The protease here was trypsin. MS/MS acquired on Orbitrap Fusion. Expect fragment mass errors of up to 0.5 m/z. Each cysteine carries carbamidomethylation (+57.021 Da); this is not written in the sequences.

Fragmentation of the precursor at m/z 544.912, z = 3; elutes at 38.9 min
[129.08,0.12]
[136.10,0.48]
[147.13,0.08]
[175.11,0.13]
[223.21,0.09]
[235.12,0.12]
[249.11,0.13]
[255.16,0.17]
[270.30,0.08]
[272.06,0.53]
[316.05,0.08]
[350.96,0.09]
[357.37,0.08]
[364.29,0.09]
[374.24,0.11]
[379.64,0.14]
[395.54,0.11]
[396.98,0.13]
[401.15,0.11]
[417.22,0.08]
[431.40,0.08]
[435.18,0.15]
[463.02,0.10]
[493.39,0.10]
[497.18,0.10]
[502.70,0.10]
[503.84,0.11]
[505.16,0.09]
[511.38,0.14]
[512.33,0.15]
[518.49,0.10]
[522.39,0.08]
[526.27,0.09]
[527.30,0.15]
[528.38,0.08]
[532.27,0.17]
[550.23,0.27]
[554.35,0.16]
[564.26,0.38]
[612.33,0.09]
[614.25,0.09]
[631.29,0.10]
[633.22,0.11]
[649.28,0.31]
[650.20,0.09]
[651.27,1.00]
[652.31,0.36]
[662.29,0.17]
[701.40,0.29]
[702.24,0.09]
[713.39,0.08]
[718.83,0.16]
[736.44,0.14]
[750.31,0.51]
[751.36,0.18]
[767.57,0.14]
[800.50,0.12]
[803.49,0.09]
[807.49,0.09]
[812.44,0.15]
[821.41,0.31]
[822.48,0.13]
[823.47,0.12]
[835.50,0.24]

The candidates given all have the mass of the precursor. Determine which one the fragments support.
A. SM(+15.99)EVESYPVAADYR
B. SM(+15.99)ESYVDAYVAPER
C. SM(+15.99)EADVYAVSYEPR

Answer: C
Compare the matched b and y ions: 4 for A, 6 for B and 14 for C.

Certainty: secure
Interpreted peaks: immonium Y at 136.10, y1 at 175.11, b2 at 235.12, y2-17 at 255.16, y2 at 272.06, y3 at 401.15, b4 at 435.18, b5 at 550.23, y4 at 564.26, b6 at 649.28, b6 isotope at 650.20, y5 at 651.27, y5 isotope at 652.31, y6 at 750.31, y6 isotope at 751.36, y7 at 821.41, y7 isotope at 822.48